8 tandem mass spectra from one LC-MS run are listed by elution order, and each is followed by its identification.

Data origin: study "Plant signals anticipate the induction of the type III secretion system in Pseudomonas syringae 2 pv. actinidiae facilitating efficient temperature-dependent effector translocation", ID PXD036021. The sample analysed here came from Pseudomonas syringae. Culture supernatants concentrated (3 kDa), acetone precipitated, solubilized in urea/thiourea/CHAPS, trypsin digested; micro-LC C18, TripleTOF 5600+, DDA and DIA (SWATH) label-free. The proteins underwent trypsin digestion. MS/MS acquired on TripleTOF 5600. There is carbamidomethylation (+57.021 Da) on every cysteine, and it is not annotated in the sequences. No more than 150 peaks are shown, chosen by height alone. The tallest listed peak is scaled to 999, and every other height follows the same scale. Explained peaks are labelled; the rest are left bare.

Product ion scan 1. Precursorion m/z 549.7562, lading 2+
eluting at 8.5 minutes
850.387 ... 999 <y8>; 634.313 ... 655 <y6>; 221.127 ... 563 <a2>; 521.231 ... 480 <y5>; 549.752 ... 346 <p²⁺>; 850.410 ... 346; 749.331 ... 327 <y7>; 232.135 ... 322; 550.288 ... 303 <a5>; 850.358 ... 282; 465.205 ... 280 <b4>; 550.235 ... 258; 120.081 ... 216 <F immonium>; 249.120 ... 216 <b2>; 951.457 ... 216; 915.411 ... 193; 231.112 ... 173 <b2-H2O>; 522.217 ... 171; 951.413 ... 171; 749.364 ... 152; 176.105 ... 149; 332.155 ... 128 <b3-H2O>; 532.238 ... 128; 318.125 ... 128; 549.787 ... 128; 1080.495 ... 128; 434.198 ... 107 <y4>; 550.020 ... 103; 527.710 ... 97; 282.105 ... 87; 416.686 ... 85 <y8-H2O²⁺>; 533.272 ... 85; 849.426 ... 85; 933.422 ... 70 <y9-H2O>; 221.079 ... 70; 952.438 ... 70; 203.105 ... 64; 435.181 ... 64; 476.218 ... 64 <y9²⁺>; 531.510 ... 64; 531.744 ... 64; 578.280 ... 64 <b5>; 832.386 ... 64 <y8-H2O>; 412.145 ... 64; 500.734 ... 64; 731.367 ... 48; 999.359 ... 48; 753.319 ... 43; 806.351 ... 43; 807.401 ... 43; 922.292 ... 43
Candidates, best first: {"FTTDISSDGR": 0.99}

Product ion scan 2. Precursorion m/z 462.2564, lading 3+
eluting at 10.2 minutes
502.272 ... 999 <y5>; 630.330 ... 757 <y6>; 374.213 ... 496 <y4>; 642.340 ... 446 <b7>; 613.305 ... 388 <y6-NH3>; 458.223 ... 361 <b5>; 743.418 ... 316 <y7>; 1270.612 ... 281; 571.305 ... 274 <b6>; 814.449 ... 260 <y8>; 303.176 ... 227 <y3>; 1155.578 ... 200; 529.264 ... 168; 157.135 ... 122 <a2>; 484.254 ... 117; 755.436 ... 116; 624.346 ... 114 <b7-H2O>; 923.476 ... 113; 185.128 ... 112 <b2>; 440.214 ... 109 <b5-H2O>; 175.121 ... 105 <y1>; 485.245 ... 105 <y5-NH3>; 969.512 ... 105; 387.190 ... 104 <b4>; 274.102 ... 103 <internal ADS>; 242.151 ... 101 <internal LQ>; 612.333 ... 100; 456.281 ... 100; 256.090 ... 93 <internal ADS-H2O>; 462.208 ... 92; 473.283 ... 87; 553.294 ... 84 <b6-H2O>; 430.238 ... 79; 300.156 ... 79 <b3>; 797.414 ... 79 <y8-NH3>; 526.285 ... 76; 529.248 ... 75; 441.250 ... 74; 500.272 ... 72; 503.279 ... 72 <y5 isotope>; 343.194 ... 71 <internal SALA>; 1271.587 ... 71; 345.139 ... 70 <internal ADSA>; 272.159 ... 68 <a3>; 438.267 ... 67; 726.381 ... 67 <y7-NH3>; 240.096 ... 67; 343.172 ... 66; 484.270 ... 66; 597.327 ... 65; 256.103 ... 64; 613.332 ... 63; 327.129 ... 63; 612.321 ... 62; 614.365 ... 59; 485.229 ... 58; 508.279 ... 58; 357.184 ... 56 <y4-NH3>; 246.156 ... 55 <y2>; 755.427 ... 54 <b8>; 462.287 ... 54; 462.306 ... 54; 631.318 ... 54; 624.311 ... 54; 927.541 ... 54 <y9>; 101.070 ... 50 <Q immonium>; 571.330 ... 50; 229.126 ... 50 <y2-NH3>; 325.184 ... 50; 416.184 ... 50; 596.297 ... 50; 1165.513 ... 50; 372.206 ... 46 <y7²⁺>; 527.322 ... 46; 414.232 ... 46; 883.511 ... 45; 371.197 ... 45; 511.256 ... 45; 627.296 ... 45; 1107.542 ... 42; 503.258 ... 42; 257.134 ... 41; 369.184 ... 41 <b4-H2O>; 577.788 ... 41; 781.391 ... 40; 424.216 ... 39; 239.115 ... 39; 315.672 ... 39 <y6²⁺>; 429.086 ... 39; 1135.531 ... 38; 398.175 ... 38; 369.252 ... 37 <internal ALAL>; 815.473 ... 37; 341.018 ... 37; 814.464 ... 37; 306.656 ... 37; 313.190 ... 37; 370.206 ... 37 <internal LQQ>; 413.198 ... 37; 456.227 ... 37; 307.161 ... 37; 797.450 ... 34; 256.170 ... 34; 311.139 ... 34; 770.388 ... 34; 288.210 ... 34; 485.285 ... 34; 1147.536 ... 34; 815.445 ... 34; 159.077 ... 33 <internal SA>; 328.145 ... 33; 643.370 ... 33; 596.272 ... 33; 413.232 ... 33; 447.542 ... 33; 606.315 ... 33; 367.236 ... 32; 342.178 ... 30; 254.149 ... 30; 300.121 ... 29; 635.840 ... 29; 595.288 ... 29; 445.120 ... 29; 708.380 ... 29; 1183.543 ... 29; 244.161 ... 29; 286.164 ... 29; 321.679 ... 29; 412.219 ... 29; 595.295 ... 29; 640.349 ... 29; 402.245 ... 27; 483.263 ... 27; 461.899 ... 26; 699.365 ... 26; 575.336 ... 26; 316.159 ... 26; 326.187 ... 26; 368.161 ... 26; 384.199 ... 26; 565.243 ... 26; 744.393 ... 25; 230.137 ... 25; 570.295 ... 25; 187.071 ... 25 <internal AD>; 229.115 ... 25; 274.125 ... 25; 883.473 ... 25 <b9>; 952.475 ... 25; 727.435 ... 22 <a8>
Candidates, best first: {"LADSALALQQAGAR": 0.99}

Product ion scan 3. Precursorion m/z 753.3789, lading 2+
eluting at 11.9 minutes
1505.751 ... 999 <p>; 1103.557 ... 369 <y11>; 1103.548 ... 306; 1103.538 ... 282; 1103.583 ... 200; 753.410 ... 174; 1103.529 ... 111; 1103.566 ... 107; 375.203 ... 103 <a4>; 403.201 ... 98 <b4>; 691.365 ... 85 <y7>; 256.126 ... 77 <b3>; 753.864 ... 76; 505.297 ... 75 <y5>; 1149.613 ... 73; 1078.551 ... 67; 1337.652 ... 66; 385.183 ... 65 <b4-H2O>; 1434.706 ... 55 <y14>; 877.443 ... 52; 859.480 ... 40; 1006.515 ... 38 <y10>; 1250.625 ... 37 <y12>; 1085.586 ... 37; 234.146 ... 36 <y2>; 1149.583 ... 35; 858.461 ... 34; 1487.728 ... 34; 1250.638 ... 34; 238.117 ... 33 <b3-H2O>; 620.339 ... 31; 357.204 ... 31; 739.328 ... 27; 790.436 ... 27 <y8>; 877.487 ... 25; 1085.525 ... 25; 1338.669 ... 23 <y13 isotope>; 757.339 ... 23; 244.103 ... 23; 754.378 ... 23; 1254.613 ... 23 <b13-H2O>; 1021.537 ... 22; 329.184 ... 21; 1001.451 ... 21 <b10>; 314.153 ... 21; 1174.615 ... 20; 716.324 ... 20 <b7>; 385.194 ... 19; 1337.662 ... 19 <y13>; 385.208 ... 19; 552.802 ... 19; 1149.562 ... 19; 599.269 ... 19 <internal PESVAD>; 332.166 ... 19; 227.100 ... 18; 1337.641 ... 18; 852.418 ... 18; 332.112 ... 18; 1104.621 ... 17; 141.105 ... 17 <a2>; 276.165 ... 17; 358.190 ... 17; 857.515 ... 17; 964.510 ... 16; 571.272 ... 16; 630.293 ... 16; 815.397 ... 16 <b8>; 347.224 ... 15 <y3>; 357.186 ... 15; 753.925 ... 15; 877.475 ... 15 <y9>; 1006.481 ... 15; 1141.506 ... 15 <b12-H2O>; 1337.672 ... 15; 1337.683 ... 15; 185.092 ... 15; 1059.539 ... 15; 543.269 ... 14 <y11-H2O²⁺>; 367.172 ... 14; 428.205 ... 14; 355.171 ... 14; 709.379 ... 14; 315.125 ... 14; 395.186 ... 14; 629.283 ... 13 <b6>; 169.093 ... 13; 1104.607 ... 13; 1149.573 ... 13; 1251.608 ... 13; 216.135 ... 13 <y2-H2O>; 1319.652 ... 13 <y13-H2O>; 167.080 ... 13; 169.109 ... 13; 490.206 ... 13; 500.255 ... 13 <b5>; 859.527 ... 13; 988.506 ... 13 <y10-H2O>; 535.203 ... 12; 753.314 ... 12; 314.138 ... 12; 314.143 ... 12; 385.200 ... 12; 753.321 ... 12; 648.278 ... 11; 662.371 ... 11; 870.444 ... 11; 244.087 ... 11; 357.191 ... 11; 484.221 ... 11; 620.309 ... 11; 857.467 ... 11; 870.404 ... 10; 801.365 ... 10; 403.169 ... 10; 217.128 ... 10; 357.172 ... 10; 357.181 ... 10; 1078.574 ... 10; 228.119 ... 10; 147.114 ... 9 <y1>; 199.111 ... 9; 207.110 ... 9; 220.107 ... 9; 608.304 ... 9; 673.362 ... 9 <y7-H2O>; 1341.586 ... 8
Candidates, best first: {"APSFPESVADGTISK": 0.99}

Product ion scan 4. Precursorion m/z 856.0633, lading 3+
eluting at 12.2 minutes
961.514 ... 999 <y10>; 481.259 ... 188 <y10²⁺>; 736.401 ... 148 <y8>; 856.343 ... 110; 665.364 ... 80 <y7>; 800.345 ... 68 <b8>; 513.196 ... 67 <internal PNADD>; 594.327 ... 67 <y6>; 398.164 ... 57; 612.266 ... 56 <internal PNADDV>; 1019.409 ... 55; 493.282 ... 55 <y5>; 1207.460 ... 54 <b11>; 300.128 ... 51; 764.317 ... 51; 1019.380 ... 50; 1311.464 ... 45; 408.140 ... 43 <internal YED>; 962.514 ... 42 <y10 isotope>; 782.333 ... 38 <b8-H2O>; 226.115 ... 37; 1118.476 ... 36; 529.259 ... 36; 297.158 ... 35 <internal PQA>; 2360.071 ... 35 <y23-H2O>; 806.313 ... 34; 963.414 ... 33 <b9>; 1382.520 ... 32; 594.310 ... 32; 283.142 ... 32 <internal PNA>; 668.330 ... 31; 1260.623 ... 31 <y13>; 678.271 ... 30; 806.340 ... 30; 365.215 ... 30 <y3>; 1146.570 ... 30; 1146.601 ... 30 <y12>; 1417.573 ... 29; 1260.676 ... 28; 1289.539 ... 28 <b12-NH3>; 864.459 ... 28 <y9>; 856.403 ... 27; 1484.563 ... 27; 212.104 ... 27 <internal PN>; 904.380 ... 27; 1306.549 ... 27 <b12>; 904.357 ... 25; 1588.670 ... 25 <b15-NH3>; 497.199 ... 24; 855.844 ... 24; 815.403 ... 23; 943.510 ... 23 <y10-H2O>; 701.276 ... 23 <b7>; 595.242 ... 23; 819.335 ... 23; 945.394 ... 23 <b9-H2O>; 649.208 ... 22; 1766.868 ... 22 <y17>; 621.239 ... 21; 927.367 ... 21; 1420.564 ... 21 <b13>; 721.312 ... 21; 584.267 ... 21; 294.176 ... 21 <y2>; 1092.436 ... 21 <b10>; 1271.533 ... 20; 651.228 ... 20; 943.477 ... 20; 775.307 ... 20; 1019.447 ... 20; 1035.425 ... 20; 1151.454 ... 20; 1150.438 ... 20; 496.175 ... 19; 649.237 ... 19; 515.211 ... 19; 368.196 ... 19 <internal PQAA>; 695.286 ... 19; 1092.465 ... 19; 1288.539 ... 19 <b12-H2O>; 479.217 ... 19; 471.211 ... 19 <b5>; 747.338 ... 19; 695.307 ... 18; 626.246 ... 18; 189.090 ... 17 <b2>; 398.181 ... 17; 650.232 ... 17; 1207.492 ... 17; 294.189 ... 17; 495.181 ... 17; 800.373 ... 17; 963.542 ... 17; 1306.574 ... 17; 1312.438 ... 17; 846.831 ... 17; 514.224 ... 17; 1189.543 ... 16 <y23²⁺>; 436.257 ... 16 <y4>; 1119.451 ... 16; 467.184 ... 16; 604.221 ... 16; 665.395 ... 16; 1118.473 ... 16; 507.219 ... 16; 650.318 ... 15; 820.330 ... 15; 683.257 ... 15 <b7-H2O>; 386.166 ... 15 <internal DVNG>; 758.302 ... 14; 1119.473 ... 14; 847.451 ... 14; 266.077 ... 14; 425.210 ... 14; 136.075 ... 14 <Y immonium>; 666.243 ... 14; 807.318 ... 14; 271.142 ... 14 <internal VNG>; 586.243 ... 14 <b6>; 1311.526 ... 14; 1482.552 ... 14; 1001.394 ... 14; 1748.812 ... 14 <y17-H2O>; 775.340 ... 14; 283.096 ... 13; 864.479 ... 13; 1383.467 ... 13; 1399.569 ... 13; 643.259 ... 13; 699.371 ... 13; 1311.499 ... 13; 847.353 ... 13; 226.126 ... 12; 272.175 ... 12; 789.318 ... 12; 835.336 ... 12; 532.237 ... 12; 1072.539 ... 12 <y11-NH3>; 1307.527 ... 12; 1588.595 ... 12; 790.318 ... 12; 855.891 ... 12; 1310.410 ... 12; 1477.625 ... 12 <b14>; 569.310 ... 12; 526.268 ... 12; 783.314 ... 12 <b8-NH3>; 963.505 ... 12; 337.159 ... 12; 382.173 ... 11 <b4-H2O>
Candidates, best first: {"STPNADDVYEDVNGQPQAATGAAFK": 0.99}

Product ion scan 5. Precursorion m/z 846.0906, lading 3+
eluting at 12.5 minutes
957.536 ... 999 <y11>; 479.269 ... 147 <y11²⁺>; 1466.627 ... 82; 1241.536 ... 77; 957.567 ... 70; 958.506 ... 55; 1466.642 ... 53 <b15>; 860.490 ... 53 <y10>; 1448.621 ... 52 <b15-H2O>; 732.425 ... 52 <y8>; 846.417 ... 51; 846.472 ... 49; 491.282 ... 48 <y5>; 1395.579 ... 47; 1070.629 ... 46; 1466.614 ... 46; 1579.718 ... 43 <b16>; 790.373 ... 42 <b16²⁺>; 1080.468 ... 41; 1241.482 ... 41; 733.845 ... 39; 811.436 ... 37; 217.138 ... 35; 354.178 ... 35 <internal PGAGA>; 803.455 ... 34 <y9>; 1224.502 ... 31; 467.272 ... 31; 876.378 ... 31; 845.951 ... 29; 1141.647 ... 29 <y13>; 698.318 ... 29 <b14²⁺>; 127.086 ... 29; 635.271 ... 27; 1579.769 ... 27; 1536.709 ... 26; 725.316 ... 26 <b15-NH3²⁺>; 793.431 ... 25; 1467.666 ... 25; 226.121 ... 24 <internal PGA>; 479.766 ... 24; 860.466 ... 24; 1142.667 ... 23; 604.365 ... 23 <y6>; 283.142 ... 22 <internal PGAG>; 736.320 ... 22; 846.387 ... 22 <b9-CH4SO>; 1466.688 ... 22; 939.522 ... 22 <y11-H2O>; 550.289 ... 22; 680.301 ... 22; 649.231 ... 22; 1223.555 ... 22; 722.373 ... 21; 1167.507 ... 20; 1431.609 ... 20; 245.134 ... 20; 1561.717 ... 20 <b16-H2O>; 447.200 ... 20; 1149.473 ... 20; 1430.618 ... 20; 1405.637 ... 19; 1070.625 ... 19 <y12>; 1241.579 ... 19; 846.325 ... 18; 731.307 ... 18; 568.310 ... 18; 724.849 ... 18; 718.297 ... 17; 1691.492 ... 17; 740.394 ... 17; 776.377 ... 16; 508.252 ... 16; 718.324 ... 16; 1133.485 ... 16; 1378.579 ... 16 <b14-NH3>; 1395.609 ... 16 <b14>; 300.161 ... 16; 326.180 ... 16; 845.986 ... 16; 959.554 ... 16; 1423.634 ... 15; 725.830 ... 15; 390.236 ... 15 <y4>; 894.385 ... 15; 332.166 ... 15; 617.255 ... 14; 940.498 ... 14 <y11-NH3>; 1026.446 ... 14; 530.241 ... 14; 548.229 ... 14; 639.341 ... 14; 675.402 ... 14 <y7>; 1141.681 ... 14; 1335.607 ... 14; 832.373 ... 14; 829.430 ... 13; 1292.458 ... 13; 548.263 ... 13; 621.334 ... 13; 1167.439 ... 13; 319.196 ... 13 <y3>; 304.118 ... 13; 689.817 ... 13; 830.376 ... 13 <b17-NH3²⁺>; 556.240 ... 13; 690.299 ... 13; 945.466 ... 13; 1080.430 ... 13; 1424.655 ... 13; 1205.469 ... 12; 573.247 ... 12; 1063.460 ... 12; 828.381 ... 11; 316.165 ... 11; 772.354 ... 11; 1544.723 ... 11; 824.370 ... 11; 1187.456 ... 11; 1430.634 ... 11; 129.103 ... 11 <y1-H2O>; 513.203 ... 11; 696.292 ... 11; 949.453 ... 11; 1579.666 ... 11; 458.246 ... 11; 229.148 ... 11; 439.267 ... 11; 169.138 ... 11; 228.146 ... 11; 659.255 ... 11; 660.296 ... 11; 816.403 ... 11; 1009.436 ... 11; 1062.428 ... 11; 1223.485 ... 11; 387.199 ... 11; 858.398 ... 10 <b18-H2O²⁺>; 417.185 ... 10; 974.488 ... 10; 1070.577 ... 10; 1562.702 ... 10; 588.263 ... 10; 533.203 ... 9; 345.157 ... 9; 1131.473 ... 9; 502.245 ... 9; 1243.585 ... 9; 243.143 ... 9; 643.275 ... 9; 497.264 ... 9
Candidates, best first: {"LM(ox)SDTSTGTDANGKAIPGAGAITATAK": 0.90}

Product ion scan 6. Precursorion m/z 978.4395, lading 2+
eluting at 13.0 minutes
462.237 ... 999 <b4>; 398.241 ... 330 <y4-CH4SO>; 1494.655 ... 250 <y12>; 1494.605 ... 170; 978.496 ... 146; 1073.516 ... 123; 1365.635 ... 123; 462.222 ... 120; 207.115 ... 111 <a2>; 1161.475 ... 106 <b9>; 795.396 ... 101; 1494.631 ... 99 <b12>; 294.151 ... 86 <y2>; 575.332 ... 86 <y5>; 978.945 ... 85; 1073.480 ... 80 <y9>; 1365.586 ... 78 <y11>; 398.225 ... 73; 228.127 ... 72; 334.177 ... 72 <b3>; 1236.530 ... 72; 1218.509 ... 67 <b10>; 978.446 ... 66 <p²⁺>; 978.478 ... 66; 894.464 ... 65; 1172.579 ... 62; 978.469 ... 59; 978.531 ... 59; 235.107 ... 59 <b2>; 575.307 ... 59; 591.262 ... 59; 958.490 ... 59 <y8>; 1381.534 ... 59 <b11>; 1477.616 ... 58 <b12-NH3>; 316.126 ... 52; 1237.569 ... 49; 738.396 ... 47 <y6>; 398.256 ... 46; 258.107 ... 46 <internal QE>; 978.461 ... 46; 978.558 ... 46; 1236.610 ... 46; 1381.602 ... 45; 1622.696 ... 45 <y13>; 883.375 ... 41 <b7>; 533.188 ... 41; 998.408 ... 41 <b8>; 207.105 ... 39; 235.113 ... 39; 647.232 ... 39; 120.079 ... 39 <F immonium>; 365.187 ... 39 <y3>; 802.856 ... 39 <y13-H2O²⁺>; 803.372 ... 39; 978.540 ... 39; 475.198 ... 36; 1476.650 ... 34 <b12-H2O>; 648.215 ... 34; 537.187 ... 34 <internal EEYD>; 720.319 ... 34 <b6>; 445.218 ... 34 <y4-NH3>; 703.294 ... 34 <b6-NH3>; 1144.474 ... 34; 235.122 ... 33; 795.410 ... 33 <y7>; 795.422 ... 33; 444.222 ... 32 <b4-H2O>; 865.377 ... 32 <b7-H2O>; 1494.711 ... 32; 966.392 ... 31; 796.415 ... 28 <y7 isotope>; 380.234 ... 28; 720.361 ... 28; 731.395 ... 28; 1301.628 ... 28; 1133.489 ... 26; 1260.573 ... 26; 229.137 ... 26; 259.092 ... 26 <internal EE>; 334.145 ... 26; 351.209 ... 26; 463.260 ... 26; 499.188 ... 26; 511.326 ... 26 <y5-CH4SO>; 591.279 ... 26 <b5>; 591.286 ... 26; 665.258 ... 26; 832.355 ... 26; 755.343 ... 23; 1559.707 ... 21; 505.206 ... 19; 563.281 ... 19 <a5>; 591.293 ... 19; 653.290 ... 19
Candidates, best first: {"SFVQEEYDYGYIPAM(ox)K": 0.99}

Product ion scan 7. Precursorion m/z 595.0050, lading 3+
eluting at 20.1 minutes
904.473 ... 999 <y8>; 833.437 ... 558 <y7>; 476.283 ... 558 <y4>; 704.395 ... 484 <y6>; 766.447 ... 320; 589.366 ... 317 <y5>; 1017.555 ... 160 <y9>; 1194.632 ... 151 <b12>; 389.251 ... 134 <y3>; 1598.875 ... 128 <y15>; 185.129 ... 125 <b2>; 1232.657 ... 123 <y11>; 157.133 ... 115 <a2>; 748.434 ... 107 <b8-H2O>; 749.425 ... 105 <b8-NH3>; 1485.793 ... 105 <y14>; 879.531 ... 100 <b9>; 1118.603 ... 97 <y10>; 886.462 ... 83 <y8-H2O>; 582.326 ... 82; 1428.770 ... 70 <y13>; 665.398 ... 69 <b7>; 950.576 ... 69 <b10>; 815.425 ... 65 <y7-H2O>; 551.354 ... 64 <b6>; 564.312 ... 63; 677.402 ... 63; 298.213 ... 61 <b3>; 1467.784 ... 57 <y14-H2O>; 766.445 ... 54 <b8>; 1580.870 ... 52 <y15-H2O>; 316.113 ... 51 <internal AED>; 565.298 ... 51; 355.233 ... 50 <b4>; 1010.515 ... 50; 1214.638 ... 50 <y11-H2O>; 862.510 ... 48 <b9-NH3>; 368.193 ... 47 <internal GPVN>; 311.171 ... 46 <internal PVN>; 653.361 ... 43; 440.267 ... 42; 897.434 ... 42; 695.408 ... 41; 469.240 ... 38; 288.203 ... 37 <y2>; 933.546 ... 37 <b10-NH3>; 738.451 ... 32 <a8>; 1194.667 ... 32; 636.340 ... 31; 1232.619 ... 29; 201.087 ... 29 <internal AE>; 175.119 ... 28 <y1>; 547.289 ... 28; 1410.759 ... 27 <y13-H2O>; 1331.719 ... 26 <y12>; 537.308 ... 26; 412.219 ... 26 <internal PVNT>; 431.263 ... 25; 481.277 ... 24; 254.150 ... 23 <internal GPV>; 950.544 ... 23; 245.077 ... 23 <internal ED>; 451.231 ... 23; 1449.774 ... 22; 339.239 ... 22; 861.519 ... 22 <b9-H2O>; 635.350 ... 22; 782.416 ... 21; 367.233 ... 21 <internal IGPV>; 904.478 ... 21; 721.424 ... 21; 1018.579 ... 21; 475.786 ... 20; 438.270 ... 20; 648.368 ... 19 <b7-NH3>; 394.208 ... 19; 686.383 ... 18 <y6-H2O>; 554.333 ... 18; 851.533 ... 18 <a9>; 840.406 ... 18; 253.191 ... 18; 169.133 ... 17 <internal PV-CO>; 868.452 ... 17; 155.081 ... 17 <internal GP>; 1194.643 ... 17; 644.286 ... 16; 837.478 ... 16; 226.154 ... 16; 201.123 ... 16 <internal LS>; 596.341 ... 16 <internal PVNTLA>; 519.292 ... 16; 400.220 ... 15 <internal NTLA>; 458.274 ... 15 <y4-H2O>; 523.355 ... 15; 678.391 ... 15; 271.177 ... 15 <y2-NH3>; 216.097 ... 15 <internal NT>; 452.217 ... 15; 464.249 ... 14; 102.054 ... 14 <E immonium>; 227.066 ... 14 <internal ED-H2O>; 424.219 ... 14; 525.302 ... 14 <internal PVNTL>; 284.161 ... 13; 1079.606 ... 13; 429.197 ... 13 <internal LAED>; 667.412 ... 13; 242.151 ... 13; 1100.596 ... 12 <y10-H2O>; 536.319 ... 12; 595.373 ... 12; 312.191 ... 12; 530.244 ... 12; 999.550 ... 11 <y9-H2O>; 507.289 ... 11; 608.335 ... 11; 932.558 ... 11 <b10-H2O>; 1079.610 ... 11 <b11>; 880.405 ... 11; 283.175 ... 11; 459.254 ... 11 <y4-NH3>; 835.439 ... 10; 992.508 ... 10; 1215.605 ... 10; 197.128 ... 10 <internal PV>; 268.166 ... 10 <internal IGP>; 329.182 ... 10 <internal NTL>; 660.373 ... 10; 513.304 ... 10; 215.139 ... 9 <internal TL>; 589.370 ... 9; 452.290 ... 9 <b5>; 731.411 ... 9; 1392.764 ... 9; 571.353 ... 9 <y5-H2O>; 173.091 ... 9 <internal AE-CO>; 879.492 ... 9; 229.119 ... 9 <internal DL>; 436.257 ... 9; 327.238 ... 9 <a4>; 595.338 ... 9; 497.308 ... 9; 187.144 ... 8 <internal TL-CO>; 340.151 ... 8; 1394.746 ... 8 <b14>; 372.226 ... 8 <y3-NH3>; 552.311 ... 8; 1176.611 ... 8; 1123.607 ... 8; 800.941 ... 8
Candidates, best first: {"ALIGPVNTLAEDLSTLR": 0.99}

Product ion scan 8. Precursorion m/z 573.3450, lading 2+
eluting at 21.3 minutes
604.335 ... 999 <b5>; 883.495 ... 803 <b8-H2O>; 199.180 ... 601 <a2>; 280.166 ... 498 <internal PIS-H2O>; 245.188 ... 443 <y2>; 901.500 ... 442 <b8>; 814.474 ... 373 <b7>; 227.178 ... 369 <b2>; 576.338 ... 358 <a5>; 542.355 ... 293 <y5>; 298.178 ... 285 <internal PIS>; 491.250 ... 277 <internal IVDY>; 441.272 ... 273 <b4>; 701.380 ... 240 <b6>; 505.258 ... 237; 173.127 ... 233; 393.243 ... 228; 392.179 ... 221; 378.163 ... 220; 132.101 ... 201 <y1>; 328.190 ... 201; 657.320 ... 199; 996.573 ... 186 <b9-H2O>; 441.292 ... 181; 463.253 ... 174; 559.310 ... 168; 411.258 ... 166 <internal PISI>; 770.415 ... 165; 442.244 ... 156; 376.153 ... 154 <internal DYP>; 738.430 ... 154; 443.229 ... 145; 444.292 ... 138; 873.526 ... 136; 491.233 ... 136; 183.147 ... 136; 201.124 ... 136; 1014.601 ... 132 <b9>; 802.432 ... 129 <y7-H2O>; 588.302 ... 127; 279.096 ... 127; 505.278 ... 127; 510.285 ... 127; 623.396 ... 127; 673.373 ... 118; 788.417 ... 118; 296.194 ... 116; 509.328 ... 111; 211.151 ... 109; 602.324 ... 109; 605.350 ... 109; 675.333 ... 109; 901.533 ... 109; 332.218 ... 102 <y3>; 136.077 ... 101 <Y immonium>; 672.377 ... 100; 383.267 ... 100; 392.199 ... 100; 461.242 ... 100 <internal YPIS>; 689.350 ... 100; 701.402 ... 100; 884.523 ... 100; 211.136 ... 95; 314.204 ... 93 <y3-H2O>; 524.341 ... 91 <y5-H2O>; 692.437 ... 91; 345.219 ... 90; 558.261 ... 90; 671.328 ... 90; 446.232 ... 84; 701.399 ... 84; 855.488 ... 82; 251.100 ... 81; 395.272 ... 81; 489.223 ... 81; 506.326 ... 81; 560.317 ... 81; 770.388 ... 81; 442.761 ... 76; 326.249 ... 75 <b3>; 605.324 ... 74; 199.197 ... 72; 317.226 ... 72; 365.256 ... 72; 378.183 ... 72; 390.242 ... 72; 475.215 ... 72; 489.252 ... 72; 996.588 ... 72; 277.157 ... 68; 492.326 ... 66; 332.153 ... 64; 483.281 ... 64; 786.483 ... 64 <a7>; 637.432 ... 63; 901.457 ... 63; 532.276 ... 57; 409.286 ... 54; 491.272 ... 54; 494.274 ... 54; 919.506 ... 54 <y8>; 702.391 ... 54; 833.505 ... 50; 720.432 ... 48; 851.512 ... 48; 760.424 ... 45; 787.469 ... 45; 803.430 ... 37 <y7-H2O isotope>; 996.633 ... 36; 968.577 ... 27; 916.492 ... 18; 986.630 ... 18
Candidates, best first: {"LIVDYPISIL": 0.99}